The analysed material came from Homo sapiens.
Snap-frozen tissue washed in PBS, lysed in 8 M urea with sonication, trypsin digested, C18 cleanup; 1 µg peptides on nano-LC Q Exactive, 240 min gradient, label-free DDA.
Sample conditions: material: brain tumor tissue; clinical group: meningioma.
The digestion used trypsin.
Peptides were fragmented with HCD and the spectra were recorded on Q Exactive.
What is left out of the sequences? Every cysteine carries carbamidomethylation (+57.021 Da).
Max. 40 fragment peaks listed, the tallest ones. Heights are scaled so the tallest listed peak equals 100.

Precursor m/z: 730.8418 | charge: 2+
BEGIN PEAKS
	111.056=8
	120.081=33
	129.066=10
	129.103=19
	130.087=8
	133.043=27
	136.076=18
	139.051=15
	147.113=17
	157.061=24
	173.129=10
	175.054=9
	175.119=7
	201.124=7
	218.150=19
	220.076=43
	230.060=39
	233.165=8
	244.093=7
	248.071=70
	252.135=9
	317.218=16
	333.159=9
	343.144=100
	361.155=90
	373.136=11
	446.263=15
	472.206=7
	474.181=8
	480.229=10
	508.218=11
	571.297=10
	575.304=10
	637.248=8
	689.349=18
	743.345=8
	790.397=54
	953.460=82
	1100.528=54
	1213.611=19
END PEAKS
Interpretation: CSLFYTNEEVAK - 99%
Chemical formula: C64H97N15O22S
Backbone bonds with an ion: 10 of 11
Source protein: Matrin-3 (MATR3, P43243)
Position in protein: 806-817
Species: Homo sapiens
Specificity: one end was not made by the enzyme
Order not shown by the fragments: C1-S2
Annotated peaks:
  147.113 y1
  218.150 y2
  317.218 y3
  446.263 y4
  575.304 y5
  689.349 y6
  790.397 y7
  953.460 y8
  1100.528 y9
  1213.611 y10
  248.071 b2
  361.155 b3
  129.103 y1-H2O
  130.087 y1-NH3
  201.124 y2-NH3
  230.060 b2-H2O
  343.144 b3-H2O
  133.043 a1
  220.076 a2
  333.159 a3
  244.093 NE internal
  373.136 NEE internal
  472.206 NEEV internal
  474.181 TNEE internal
  120.081 F immonium
  136.076 Y immonium